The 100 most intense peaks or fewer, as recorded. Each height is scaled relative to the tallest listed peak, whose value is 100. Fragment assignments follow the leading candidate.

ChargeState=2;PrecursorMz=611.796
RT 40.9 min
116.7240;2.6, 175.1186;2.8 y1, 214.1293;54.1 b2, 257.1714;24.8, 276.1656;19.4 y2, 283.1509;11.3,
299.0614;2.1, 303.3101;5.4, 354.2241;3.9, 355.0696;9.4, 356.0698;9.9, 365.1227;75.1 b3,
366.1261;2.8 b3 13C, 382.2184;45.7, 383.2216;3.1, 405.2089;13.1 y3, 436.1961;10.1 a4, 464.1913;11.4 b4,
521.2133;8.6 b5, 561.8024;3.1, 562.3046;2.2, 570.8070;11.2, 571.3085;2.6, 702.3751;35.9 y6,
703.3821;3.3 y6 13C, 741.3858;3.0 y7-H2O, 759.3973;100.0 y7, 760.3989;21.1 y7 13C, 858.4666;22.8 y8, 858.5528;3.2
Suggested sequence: RGC[+47.9847]VGPTVETR (prob. 0.85)
Calculated mass: 1221.5772 Da; Protein: Thrombospondin-like protein (M1TA62); Protein's organism: Stylophora pistillata

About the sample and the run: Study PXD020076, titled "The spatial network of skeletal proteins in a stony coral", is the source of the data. Organism of origin: Stylophora pistillata. The study maps spatial protein–protein interactions among the organic matrix proteins embedded in the skeleton of the stony coral Stylophora pistillata. Cleaned, powdered skeleton was chemically cross-linked with BS3, then decalcified in EDTA, giving EDTA-soluble and EDTA-insoluble protein fractions. Cross-linked peptides were identified by tandem mass spectrometry to build interaction networks. Recorded for this sample: material: skeleton (cleaned skeletal powder); treatment: BS3 cross-linking; extract: EDTA-soluble skeletal organic matrix. Proteins were proteolysed with trypsin. Instrument: Q Exactive HF.